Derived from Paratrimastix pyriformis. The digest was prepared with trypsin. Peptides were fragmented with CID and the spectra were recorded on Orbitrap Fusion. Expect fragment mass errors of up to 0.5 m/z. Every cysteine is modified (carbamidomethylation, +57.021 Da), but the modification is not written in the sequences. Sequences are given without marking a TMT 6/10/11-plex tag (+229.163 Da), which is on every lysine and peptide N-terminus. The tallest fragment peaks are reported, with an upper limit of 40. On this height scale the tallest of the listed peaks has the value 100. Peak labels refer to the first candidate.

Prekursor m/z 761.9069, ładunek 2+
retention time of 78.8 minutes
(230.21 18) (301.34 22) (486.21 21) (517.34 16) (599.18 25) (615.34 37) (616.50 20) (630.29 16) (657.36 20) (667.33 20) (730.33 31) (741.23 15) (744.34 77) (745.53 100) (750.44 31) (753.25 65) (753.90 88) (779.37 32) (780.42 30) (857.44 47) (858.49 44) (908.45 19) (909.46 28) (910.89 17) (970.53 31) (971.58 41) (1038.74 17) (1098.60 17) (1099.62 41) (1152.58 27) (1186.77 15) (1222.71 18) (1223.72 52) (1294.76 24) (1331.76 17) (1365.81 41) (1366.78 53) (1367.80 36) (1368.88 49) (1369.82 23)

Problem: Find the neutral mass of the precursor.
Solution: That works out to 1521.799 Da: (m/z − 1.00728) × 2.

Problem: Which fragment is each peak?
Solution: {"779.37": "y6", "908.45": "y7 +E", "1222.71": "y10 +ANE", "301.34": "b1 +A", "486.21": "b3 +AN", "615.34": "b4 +E", "744.34": "b5 +E", "857.44": "b6 +L", "970.53": "b7 +L", "1098.60": "b8 +Q", "1331.76": "b10-NH3", "753.25": "precursor-H2O++"}

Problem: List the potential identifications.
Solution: AANEELLQSYR (0.99)

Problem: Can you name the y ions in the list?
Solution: y6, y7 and y10.

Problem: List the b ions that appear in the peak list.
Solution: b1, b3, b4, b5, b6, b7 and b8.